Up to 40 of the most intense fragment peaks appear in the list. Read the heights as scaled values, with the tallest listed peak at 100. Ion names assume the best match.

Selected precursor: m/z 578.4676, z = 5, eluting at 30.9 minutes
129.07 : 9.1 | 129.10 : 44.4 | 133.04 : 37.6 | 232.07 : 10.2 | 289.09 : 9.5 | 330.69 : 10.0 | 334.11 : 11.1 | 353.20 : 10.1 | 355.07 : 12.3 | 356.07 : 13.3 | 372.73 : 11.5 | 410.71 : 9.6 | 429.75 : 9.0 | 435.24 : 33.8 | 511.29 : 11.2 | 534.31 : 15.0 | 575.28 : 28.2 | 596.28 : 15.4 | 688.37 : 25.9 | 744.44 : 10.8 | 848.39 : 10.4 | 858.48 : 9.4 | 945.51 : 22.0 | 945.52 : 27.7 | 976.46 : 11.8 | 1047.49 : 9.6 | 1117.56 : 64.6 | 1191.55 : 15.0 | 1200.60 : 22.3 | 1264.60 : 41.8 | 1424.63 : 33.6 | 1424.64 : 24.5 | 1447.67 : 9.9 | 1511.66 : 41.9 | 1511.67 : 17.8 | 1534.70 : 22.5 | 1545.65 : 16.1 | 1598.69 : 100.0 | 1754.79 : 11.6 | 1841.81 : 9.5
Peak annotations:
1598.69	y15
1117.56	y11
129.10	y1-H2O
1264.60	y12
133.04	Imm-C(cam)
435.24	y3
1424.63	y13
575.28	b5
945.52	y9
688.37	b6
1534.70	y15-CH4SO
1200.60	y12-CH4SO
1511.67	y14
596.28	b12(2+)
1191.55	b12
534.31	y4
976.46	b9
1754.79	y17
372.73	y6(2+)
511.29	b5-CH4SO
334.11	int DAM(ox)
744.44	y6
848.39	b7
232.07	int C(cam)A
1447.67	y14-CH4SO
1047.49	b10
1841.81	y18
289.09	int C(cam)AG
858.48	y8
129.07	int AG
429.75	y8(2+)
Proposed sequence: IKDAM(ox)IC(cam)AGASGVSSC(cam)M(ox)GDSGGPLVC(cam)KK
Conf.: confident, 99%
Alternative assignments: n/a
Calculated monoisotopic mass: 2887.3006 Da
Precursor error: +0.3 ppm
Bonds covered: 17 of 27
Neutral mass: 2887.302 Da

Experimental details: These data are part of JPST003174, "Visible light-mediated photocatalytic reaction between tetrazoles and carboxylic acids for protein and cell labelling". Protein digestion was performed with trypsin. Fragmentation mode: HCD.